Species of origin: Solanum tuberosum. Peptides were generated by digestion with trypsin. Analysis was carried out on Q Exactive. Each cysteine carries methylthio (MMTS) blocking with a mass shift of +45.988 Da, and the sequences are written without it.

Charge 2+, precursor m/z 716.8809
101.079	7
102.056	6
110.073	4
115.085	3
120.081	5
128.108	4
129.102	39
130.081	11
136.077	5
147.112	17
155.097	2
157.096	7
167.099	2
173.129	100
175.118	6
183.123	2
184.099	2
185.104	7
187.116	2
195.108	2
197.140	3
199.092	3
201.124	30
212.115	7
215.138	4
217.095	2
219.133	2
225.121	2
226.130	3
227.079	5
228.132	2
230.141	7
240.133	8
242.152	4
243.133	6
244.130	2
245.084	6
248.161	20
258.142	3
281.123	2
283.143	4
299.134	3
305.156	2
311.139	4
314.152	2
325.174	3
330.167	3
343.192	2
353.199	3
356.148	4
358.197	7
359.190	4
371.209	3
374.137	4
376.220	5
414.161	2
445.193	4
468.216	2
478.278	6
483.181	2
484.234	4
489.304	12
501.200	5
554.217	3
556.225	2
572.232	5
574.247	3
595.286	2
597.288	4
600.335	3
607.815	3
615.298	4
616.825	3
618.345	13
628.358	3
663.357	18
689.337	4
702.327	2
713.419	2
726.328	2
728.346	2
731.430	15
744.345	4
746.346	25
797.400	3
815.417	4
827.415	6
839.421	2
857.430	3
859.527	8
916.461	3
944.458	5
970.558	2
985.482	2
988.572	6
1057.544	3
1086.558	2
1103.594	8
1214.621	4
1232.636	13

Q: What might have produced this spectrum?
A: SIEDEKIELQTK
Confidence: firm

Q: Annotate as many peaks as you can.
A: 147.112 y1, 248.161 y2, 376.220 y3, 489.304 y4, 618.345 y5, 731.430 y6, 859.527 y7, 988.572 y8, 1103.594 y9, 1232.636 y10, 616.825 y10 2+, 201.124 b2, 330.167 b3, 445.193 b4, 702.327 b6, 815.417 b7, 944.458 b8, 1057.544 b9, 129.102 y1-H2O, 359.190 y3-NH3, 600.335 y5-H2O, 713.419 y6-H2O, 970.558 y8-H2O, 1086.558 y9-NH3, 1214.621 y10-H2O, 607.815 y10-H2O 2+, 556.225 b5-H2O, 797.400 b7-H2O, 173.129 a2, 916.461 a8, 215.138 internal IE-CO, 242.152 internal LQ, 243.133 internal IE, 102.056 imm E

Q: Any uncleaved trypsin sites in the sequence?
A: 1 (after K6).

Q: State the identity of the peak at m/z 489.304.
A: At m/z 489.304 the ion is y4, which denotes the last 4 residues (LQTK), charge 1+.

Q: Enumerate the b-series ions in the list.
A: b2, b3, b4, b6, b7, b8 and b9.